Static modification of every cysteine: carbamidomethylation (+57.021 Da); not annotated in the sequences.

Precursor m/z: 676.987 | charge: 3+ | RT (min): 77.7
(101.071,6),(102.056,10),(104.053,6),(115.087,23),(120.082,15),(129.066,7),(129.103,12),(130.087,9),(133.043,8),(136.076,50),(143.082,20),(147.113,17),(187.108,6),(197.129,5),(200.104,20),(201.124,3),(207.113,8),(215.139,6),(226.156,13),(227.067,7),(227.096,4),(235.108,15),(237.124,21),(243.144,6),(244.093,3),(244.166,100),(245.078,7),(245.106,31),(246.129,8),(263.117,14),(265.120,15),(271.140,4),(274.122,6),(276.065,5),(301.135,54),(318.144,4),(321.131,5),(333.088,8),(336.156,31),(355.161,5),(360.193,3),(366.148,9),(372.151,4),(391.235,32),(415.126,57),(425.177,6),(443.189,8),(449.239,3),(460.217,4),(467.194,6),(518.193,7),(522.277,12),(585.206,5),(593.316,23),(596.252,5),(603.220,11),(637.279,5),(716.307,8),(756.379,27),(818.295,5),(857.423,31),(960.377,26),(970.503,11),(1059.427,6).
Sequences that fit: {"AAGAGDCIEDVLTYAMFPK": "99%"}
Theoretical neutral mass: 2027.9332 Da
Intensity explained: 77%
Cleavages seen: 15 of 18
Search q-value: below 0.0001
Measured neutral mass: 2027.939 Da
Peak labels: internal-AG-CO = 101.07, imm(E) = 102.06, imm(M) = 104.05, a2 = 115.09, imm(F) = 120.08, internal-AG = 129.07, y1-H2O = 129.10, y1-NH3 = 130.09, imm(C(cam)) = 133.04, imm(Y) = 136.08, b2 = 143.08, y1 = 147.11, internal-LT-H2O = 197.13, b3 = 200.10, internal-YA-CO = 207.11, internal-LT = 215.14, y2-H2O = 226.16, internal-ED-H2O = 227.07, internal-YA = 235.11, internal-TY-CO = 237.12, a4 = 243.14, internal-AGD = 244.09, y2 = 244.17, internal-ED = 245.08, internal-CI-CO = 246.13, internal-TY = 265.12, b4 = 271.14, internal-CI = 274.12, internal-DC = 276.07, internal-TYA-H2O = 318.14, internal-GDC = 333.09, internal-TYA = 336.16, internal-YAM = 366.15, y3 = 391.24, b6-H2O = 425.18, b6 = 443.19, internal-LTYA = 449.24, internal-TYAM = 467.19, internal-DCIE = 518.19, y4 = 522.28, b7-H2O = 585.21, y5 = 593.32, b7 = 603.22, b8 = 716.31, y6 = 756.38, y7 = 857.42, b10 = 960.38, y8 = 970.50

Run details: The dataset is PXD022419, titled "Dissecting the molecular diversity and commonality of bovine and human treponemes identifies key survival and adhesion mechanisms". Sample conditions: material: cell pellet. Peptides were generated by digestion with trypsin. Run on Q Exactive.